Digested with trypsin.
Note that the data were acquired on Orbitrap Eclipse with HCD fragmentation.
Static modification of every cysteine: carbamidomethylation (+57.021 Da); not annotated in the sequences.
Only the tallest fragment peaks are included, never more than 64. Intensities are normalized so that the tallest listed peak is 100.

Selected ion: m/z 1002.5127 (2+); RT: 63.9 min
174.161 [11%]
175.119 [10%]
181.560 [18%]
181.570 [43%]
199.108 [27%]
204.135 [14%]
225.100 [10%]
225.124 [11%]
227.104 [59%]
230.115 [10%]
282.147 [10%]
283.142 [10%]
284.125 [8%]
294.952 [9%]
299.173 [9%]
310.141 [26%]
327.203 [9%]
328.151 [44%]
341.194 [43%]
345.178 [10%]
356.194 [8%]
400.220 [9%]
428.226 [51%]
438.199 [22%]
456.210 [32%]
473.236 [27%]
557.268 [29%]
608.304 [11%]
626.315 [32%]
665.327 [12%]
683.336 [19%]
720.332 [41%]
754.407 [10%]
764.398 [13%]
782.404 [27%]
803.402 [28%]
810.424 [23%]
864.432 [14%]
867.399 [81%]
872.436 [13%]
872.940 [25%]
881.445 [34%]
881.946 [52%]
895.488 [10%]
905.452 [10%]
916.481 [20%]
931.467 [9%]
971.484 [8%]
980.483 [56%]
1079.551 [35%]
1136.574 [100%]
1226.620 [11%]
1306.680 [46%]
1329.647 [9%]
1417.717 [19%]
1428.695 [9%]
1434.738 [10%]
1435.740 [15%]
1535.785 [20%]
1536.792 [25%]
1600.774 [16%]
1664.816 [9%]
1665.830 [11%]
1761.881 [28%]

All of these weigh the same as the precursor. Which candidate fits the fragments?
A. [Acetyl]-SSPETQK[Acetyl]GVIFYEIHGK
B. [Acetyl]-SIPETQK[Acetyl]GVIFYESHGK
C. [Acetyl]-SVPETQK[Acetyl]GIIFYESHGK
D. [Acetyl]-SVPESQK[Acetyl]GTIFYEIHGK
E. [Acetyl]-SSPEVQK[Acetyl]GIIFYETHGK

(B)
Ion matches (b and y): 2 for A, 15 for B, 7 for C, 2 for D and 2 for E.

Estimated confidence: 99%
Peak labels: 204.135 = y2, 341.194 = y3, 428.226 = y4, 557.268 = y5, 720.332 = y6, 867.399 = y7, 980.483 = y8, 1079.551 = y9, 1136.574 = y10, 1306.680 = y11, 1434.738 = y12, 1535.785 = y13, 1664.816 = y14, 1761.881 = y15, 881.445 = y15^2, 1417.717 = y12-NH3, 872.436 = y15-H2O^2, 225.124 = b2-H2O, 199.108 = int PE-CO, 225.100 = int SH, 227.104 = int PE, 230.115 = int TQ, 299.173 = int QK[Acetyl], 310.141 = int PET-H2O, 327.203 = int K[Acetyl]GV, 328.151 = int PET, 356.194 = int QK[Acetyl]G, 400.220 = int TQK[Acetyl], 456.210 = int PETQ, 626.315 = int PETQK[Acetyl], 683.336 = int PETQK[Acetyl]G, 872.940 = y15-H2O^2 iso1, 881.946 = y15^2 iso1, 1435.740 = y12 iso1, 1536.792 = y13 iso1, 1665.830 = y14 iso1